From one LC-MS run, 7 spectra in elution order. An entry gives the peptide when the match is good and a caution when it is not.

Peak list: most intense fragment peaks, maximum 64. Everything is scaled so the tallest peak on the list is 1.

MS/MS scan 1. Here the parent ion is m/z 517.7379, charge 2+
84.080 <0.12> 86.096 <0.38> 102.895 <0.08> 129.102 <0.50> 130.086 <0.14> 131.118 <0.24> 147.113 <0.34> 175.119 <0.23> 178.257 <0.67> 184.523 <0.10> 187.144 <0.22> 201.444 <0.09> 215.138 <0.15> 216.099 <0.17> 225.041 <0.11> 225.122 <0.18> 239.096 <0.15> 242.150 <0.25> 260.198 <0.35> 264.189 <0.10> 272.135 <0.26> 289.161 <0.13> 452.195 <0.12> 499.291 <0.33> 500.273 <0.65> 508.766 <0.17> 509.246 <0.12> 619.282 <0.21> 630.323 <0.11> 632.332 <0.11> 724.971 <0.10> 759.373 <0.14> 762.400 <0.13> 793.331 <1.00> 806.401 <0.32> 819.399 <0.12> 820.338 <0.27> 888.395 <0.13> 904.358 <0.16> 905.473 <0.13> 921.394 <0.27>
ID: LQC[+71.0371]SNENR
Match confidence: 0.90
Other candidates: none
Identified fragments: 86.096 imm(L/I) | 175.119 y1 | 225.122 b2-NH3 | 242.150 b2 | 272.135 y2-NH3 | 289.161 y2 | 452.195 y7-H2O++ | 619.282 y5 | 793.331 y6 | 904.358 y7-NH3 | 921.394 y7

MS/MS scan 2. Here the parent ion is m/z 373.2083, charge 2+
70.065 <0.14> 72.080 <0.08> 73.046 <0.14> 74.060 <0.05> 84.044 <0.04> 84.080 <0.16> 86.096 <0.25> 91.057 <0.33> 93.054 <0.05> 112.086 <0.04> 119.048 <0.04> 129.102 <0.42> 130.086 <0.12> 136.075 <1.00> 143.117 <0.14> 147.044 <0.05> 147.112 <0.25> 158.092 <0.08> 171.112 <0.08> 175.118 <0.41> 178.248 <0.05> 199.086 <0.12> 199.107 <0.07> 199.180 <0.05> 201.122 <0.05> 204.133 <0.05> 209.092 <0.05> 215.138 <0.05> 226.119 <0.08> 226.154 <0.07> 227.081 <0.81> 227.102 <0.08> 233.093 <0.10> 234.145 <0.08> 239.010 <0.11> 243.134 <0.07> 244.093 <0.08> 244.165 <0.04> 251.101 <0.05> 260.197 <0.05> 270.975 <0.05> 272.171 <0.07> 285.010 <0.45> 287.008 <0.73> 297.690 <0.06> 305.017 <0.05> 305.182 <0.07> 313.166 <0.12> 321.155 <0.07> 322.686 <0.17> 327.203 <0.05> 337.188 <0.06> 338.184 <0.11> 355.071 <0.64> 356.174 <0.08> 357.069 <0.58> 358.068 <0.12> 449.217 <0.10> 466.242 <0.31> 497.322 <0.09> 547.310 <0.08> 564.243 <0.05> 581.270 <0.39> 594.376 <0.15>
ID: TPEIASK
Match confidence: 0.90
Other candidates: none
Matched intensity: 19%
Identified fragments: 70.065 imm(P) | 74.060 a1 | 84.044 imm(E-H2O) | 84.080 imm(K-NH3) | 86.096 imm(L/I) | 129.102 y1-H2O | 130.086 y1-NH3 | 147.112 y1 | 171.112 a2 | 199.107 b2 | 201.122 y4-NH3++ | 234.145 y2 | 305.182 y3 | 322.686 y6++ | 547.310 y5

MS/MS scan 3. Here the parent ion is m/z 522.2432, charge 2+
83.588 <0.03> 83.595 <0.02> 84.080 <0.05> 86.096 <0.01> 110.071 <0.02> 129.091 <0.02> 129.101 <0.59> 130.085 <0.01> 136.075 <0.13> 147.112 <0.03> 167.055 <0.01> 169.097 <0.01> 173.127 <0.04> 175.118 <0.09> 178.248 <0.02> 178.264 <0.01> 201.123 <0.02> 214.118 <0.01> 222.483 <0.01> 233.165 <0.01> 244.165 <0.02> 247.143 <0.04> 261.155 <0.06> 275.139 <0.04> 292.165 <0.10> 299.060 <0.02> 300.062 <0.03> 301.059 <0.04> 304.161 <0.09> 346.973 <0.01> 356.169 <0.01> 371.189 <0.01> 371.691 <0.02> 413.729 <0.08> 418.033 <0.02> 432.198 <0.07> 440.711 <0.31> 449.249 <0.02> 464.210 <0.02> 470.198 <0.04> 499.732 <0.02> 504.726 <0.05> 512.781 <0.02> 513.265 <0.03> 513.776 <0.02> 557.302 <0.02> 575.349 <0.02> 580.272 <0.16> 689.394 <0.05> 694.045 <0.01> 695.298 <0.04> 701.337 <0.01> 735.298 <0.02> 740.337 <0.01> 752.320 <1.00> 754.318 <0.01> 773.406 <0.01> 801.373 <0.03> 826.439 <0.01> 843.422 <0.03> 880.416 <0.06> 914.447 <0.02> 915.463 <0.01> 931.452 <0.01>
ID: YKGDFEER
Match confidence: 0.99
Other candidates: none
Matched intensity: 56%
Identified fragments: 84.080 imm(K-NH3) | 136.075 imm(Y) | 175.118 y1 | 275.139 b2-NH3 | 292.165 b2 | 304.161 y2 | 432.198 y7-NH3++ | 440.711 y7++ | 464.210 b4 | 580.272 y4 | 695.298 y5 | 735.298 y6-NH3 | 752.320 y6 | 880.416 y7

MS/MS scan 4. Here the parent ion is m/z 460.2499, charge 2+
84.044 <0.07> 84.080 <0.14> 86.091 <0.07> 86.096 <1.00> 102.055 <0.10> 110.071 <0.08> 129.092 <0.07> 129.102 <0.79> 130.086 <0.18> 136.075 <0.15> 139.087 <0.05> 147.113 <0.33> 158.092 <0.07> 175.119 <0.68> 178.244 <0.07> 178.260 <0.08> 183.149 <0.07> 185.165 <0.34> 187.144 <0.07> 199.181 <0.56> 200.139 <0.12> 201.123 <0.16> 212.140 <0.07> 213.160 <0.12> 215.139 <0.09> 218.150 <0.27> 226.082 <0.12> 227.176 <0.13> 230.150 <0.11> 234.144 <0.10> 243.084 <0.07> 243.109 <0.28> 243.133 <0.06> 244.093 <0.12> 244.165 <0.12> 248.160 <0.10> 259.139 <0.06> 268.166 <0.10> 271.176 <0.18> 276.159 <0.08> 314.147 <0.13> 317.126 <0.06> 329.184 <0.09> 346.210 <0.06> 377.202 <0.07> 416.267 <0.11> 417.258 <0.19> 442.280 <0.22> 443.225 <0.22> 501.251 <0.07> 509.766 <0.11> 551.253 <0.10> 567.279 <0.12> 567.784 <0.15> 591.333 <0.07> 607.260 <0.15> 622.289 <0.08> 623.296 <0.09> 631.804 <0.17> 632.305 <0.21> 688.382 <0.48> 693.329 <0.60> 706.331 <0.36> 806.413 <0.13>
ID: LIAAC[+71.0371]ETK
Match confidence: 0.90
Other candidates: none
Identified fragments: 84.044 imm(E-H2O) | 84.080 imm(K-NH3) | 86.096 imm(L/I) | 102.055 imm(E) | 129.102 y1-H2O | 130.086 y1-NH3 | 147.113 y1 | 199.181 a2 | 227.176 b2 | 230.150 y2-H2O | 248.160 y2 | 377.202 y3 | 551.253 y4 | 622.289 y5 | 693.329 y6 | 806.413 y7

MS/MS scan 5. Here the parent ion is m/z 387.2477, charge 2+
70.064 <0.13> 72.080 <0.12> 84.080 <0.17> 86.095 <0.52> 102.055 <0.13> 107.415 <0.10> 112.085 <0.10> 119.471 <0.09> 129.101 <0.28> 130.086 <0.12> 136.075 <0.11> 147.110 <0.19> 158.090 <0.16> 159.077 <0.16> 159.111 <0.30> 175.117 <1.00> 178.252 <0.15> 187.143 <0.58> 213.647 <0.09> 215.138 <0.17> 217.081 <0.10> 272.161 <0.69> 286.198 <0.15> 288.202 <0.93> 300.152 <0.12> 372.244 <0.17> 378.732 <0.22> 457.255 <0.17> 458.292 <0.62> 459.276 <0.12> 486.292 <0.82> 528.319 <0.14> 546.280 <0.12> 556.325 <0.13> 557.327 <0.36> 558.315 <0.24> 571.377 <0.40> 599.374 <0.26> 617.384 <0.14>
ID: TGIITLR
Match confidence: 0.60
Other candidates: none
Identified fragments: 86.095 imm(L/I) | 158.090 y1-NH3 | 159.077 b2 | 175.117 y1 | 187.143 int. IT-CO | 215.138 int. IT | 272.161 b3 | 288.202 y2 | 378.732 precursor-NH3++ | 486.292 b5 | 571.377 a6 | 599.374 b6

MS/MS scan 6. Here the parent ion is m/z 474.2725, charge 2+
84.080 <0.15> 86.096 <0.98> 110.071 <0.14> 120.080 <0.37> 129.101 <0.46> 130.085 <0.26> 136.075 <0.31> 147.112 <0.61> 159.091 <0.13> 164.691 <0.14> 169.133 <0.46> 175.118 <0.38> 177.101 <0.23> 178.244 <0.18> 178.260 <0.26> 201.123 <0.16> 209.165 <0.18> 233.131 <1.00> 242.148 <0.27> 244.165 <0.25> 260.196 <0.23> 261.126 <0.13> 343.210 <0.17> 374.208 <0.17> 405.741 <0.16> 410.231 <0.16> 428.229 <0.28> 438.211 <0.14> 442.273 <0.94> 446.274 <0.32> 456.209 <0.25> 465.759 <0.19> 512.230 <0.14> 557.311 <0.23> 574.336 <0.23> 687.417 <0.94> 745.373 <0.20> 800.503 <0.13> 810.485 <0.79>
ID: M[Oxidation]ILQWLK
Match confidence: 0.99
Other candidates: none
Matched intensity: 60%
Identified fragments: 84.080 imm(K-NH3) | 86.096 imm(L/I) | 129.101 y1-H2O | 130.085 y1-NH3 | 147.112 y1 | 159.091 imm(W) | 233.131 a2 | 242.148 int. LQ | 260.196 y2 | 261.126 b2 | 374.208 b3 | 428.229 int. LQW | 442.273 precursor-CH4SO++ | 446.274 y3 | 465.759 precursor-NH3++ | 557.311 y4-NH3 | 574.336 y4 | 687.417 y5 | 800.503 y6

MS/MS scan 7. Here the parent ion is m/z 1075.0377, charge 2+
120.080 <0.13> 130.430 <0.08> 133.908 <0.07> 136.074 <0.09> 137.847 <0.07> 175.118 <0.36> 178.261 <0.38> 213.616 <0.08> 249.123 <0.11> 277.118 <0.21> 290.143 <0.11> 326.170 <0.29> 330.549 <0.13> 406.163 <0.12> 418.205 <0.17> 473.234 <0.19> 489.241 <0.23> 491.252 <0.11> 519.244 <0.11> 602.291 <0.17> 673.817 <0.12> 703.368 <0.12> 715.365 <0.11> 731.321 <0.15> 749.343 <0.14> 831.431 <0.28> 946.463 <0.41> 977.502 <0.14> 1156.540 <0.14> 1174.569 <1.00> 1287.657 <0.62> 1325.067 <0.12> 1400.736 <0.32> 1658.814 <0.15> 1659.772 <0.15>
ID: ETLFEELLVEDQTLAQDR
Match confidence: 0.99
Other candidates: none
Matched intensity: 78%
Identified fragments: 120.080 imm(F) | 175.118 y1 | 249.123 int. FE-CO | 277.118 int. FE | 290.143 y2 | 326.170 b3-H2O | 406.163 int. FEE | 418.205 y3 | 473.234 b4-H2O | 489.241 y4 | 491.252 b4 | 519.244 int. LFEE | 602.291 b5-H2O | 703.368 y6 | 731.321 b6-H2O | 749.343 b6 | 831.431 y7 | 946.463 y8 | 1156.540 y10-H2O | 1174.569 y10 | 1287.657 y11 | 1400.736 y12 | 1658.814 y14

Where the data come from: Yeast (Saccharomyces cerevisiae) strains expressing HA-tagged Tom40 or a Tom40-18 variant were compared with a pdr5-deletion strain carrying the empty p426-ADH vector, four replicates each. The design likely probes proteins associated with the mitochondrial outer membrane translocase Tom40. Experimental condition: organism: Saccharomyces cerevisiae. The digest was prepared with trypsin. Peptide fragmentation: HCD.